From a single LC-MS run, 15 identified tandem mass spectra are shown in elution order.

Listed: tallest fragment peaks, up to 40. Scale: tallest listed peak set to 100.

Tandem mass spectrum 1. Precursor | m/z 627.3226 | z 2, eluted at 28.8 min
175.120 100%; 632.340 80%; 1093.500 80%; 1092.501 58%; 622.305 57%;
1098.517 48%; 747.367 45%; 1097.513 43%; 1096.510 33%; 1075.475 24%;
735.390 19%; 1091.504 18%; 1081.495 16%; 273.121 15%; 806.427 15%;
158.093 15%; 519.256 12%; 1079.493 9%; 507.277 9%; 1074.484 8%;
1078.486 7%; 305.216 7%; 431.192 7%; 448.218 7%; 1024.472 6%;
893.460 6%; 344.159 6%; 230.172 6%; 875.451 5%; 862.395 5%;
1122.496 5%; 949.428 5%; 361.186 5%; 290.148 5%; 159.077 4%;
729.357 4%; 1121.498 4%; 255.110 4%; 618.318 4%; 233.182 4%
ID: (+304.21)-SDDIASADR (0.99)
Matched peaks:
158.093  y1-NH3
159.077  int AS
175.120  y1
273.121  y2-NH3
290.148  y2
305.216  cleaved tag
344.159  y3-NH3
361.186  y3
431.192  y4-NH3
448.218  y4
507.277  b2
519.256  y5
618.318  prec-H2O 2+
622.305  b3
632.340  y6
729.357  y7-H2O
735.390  b4
747.367  y7
806.427  b5
862.395  y8
875.451  b6-H2O
893.460  b6

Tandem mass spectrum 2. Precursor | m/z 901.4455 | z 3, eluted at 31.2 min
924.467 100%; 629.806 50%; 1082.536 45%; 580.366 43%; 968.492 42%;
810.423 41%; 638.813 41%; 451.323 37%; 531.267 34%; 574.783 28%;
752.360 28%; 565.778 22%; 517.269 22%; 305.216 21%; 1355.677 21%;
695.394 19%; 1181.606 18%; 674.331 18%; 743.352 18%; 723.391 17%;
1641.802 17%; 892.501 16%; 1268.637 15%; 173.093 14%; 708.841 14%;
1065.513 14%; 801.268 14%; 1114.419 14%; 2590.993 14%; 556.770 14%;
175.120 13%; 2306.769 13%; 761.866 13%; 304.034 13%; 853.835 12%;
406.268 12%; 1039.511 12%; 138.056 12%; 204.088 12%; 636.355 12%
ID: (+304.21)-TETSSNHSQASSVNGTDDEK(+304.21) (0.99)
Matched peaks:
305.216  cleaved tag
406.268  b1
451.323  y1
531.267  b7 2+
565.778  b8-H2O 2+
574.783  b8 2+
580.366  y2
629.806  b9-H2O 2+
636.355  b3
638.813  b9 2+
674.331  b10 2+
695.394  y3
708.841  b11-H2O 2+
723.391  b4
752.360  b12-H2O 2+
810.423  b5
924.467  b6
968.492  y6
1065.513  y7-NH3
1082.536  y7
1181.606  y8
1268.637  y9
1355.677  y10
1641.802  y13

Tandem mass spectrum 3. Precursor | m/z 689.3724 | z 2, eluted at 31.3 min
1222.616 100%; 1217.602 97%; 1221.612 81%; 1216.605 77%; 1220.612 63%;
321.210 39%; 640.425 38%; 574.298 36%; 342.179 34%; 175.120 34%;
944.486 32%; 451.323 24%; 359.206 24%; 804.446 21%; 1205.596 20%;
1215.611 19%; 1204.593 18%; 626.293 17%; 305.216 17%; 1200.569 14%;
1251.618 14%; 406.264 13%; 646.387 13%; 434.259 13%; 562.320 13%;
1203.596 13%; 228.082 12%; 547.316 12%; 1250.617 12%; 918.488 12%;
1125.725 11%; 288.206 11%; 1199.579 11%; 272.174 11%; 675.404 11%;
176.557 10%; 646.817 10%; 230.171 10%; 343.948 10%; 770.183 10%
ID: (+304.21)-EQLENTPSR (0.99)
Matched peaks:
175.120  y1
305.216  cleaved tag
342.179  y3-NH3
359.206  y3
406.264  a1
434.259  b1
562.320  b2
574.298  y5
675.404  b3
804.446  b4
918.488  b5
944.486  y8

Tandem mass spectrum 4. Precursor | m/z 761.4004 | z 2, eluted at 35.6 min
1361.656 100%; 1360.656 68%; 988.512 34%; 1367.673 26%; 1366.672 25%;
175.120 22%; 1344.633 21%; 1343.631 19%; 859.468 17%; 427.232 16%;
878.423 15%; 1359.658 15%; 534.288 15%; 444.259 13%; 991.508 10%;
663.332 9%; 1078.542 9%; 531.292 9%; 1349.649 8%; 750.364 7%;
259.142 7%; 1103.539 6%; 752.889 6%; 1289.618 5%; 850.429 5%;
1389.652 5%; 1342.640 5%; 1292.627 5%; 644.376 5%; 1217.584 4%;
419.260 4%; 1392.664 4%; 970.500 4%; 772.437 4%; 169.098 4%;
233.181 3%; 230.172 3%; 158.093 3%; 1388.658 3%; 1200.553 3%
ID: (+304.21)-NDESQLSPATR (0.99)
Matched peaks:
158.093  y1-NH3
175.120  y1
259.142  y2-NH3
419.260  b1
427.232  y4-NH3
444.259  y4
531.292  y5
534.288  b2
644.376  y6
663.332  b3
750.364  b4
752.889  prec-NH3 2+
772.437  y7
850.429  a5
859.468  y8
878.423  b5
970.500  y9-H2O
988.512  y9
991.508  b6
1078.542  b7
1103.539  y10

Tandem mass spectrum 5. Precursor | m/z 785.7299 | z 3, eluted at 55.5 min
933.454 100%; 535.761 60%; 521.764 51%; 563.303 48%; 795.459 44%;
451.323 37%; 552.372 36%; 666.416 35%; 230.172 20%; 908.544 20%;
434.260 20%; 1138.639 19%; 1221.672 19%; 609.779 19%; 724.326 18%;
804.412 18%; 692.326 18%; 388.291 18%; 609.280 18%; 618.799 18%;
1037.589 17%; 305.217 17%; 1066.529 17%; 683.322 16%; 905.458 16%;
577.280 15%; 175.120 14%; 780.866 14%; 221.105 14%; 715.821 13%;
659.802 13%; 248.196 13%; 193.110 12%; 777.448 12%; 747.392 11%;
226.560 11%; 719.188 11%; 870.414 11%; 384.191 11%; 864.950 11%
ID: (+304.21)-EEPSGEHM(+15.99)TELENTK(+304.21) (0.99)
Matched peaks:
305.217  cleaved tag
434.260  b1
451.323  y1
535.761  b7 2+
552.372  y2
563.303  b2
609.280  b8 2+
609.779  b8 2+ M+1
659.802  b9 2+
666.416  y3
724.326  b10 2+
747.392  b4
777.448  y4-H2O
780.866  b11 2+
795.459  y4
804.412  b5
905.458  a6
908.544  y5
933.454  b6
1037.589  y6
1138.639  y7
1221.672  y8-CH4SO

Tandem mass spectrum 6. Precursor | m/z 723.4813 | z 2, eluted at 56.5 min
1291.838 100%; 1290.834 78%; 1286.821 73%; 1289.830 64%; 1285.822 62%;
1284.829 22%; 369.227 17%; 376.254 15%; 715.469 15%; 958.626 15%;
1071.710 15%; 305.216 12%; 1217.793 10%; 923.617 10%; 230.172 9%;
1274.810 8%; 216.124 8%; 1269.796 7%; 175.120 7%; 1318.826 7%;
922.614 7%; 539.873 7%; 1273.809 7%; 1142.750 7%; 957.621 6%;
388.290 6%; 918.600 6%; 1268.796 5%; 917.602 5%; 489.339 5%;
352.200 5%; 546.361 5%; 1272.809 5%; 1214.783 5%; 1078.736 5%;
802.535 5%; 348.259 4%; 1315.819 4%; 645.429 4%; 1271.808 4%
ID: (+304.21)-AIGVK(+304.21)PPR (0.90)
Matched peaks:
175.120  y1
305.216  cleaved tag
348.259  a1
352.200  y3-NH3
369.227  y3
376.254  b1
489.339  b2
546.361  b3
645.429  b4
957.621  y6

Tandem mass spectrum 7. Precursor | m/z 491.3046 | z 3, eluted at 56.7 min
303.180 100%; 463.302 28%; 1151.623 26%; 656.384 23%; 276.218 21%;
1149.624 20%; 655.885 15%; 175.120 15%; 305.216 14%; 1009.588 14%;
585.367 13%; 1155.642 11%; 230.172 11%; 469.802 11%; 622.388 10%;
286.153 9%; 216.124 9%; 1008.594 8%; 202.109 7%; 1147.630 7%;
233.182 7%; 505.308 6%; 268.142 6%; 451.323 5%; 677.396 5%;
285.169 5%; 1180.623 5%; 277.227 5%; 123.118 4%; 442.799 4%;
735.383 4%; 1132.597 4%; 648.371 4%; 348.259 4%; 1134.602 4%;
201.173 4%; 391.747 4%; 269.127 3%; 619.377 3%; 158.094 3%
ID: (+304.21)-K(+304.21)FLGDQR (0.98)
Matched peaks:
158.094  y1-NH3
175.120  y1
285.169  y2-H2O
286.153  y2-NH3
303.180  y2
305.216  cleaved tag
442.799  b2 2+
585.367  b5 2+
735.383  y6

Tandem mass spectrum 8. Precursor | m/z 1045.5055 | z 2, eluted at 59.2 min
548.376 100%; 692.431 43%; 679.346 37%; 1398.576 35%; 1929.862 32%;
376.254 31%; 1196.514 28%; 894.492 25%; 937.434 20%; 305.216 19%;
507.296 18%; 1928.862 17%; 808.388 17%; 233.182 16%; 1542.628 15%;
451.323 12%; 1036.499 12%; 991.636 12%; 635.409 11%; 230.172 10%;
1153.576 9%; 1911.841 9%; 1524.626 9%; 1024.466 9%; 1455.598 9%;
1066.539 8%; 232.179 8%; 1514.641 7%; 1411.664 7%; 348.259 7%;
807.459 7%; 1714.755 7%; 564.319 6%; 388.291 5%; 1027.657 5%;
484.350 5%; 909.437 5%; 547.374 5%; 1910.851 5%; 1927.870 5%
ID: (+304.21)-AMGDEESGDSDGSPK(+304.21) (0.99)
Matched peaks:
305.216  cleaved tag
348.259  a1
376.254  b1
451.323  y1
507.296  b2
548.376  y2
564.319  b3
635.409  y3
679.346  b4
692.431  y4
807.459  y5
808.388  b5
894.492  y6
909.437  a6
937.434  b6
1024.466  b7
1036.499  prec-H2O 2+
1066.539  y8
1153.576  y9
1196.514  b9
1398.576  b11
1411.664  y11
1455.598  b12
1514.641  a13
1524.626  b13-H2O
1542.628  b13
1714.755  y14

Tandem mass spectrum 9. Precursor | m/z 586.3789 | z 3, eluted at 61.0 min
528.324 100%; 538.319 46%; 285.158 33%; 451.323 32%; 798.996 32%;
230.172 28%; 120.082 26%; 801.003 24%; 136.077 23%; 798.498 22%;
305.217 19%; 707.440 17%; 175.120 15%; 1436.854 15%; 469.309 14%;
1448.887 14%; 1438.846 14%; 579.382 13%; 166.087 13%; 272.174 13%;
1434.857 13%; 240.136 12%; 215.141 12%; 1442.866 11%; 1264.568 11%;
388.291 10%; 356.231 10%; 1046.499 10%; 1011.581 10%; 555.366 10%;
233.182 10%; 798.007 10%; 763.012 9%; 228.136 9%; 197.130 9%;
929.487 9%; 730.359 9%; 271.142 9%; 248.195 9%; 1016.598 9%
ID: (+304.21)-K(+304.21)EALQQK(+304.21) (0.90)
Matched peaks:
305.217  cleaved tag
451.323  y1
469.309  b3 2+
579.382  y2
707.440  y3

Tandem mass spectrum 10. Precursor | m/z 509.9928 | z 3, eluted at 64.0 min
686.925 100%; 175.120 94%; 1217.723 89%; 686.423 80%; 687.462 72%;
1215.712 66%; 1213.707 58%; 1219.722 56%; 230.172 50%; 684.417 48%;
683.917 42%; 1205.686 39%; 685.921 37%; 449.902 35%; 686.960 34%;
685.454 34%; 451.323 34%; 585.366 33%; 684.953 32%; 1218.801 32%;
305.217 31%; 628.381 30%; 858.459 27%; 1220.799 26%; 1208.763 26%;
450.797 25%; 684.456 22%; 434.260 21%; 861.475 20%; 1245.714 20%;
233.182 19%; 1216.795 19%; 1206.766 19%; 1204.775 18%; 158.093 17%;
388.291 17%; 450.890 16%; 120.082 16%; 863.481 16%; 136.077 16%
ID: (+304.21)-YK(+304.21)PTALAR (0.90)
Matched peaks:
136.077  immonium Y
158.093  y1-NH3
175.120  y1
305.217  cleaved tag
450.797  b2 2+
585.366  b5 2+
628.381  y6

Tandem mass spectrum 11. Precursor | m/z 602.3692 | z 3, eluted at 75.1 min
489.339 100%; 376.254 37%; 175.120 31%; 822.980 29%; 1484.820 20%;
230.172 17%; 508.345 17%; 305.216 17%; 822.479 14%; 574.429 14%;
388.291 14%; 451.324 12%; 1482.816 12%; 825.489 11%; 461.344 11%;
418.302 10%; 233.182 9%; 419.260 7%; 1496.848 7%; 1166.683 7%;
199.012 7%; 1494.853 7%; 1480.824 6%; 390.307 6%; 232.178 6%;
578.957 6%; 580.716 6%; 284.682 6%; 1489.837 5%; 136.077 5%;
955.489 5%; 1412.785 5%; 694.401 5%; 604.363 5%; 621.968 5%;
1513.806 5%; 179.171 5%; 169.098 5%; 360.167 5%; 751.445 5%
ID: (+304.21)-IK(+304.21)NSMDGK(+304.21) (0.90)
Matched peaks:
305.216  cleaved tag
390.307  a1
418.302  b1
451.324  y1
508.345  y2
694.401  y7 2+
955.489  y6

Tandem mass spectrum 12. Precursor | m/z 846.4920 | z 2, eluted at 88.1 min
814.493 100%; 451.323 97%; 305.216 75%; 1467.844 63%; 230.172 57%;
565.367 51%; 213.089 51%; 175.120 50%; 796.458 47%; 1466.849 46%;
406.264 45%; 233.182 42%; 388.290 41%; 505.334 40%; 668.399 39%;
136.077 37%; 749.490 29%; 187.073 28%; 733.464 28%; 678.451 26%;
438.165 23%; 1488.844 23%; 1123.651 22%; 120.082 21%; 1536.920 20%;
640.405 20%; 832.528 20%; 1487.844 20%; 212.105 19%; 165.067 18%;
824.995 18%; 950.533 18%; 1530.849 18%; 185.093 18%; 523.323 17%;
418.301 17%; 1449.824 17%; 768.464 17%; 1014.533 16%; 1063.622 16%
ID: (+304.21)-TVYQM(+15.99)ALNK(+304.21) (0.99)
Matched peaks:
136.077  immonium Y
305.216  cleaved tag
406.264  b1
451.323  y1
505.334  b2
565.367  y2
640.405  a3
668.399  b3
678.451  y3
749.490  y4
768.464  a4
796.458  b4
814.493  prec-CH4SO 2+
832.528  y5-CH4SO
950.533  b6-CH4SO
1014.533  b6
1063.622  b7-CH4SO
1123.651  y7-CH4SO

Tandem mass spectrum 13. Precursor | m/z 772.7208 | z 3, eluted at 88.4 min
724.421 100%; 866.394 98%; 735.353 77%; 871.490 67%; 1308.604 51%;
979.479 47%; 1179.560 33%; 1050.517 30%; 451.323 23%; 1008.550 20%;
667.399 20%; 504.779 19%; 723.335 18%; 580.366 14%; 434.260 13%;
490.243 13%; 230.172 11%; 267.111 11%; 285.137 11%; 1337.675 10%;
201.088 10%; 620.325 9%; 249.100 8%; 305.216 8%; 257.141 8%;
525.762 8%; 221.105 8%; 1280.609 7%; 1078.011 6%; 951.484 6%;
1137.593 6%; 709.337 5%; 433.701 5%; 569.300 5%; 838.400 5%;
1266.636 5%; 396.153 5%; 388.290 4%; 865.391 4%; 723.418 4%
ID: (+304.21)-EGEDMIAEEHFGSEK(+304.21) (0.99)
Matched peaks:
201.088  int AE
249.100  int EH-H2O
257.141  int HF-CO
267.111  int EH
285.137  int HF
305.216  cleaved tag
396.153  int EEH
434.260  b1
451.323  y1
504.779  y6 2+
569.300  y7 2+
580.366  y2
620.325  b3
667.399  y3
723.335  b10 2+
724.421  y4
735.353  b4
838.400  a5
866.394  b5
871.490  y5
951.484  a6
979.479  b6
1008.550  y6
1050.517  b7
1137.593  y7
1179.560  b8
1266.636  y8
1280.609  a9
1308.604  b9
1337.675  y9

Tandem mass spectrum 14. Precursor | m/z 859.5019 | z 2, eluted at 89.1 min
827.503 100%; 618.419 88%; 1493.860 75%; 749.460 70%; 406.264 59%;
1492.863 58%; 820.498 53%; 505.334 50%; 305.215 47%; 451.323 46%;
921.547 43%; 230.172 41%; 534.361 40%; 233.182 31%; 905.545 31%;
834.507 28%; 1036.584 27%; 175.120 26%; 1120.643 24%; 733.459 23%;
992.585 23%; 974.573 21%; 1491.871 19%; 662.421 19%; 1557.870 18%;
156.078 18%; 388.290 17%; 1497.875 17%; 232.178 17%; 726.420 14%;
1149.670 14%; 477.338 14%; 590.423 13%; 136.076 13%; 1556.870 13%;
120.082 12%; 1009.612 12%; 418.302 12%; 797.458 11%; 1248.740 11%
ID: (+304.21)-TVLMATAQM(+15.99)K(+304.21) (0.99)
Matched peaks:
305.215  cleaved tag
406.264  b1
451.323  y1
477.338  a2
505.334  b2
534.361  y2-CH4SO
590.423  a3
618.419  b3
662.421  y3-CH4SO
726.420  y3
733.459  y4-CH4SO
749.460  b4
797.458  y4
820.498  b5
827.503  prec-CH4SO 2+
834.507  y5-CH4SO
905.545  y6-CH4SO
921.547  b6
974.573  b7-H2O
992.585  b7
1036.584  y7-CH4SO
1120.643  b8
1149.670  y8-CH4SO
1248.740  y9-CH4SO

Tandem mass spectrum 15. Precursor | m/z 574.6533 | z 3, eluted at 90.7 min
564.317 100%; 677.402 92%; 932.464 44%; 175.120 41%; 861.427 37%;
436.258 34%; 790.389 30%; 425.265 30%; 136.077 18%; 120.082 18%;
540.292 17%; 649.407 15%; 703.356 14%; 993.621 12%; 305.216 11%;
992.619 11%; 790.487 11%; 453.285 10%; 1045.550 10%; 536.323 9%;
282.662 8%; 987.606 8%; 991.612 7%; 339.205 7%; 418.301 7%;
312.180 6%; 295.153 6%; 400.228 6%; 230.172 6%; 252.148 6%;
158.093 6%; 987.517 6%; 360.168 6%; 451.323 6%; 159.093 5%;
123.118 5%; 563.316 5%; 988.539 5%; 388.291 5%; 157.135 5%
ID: (+304.21)-MQLLAASYDLHR (0.99)
Matched peaks:
136.077  immonium Y
158.093  y1-NH3
175.120  y1
295.153  y2-NH3
305.216  cleaved tag
312.180  y2
425.265  y3
436.258  b1
536.323  a2
540.292  y4
564.317  b2
649.407  a3
677.402  b3
703.356  y5
790.389  y6
790.487  b4
861.427  y7
932.464  y8
1045.550  y9

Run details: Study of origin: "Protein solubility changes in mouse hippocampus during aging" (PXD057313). The sample analysed here came from Mus musculus. Sample details: run type: fraction series; material: hippocampus; fraction: 14. Proteolysis was carried out with trypsin. MS/MS on Orbitrap Exploris 480, fragmentation by HCD.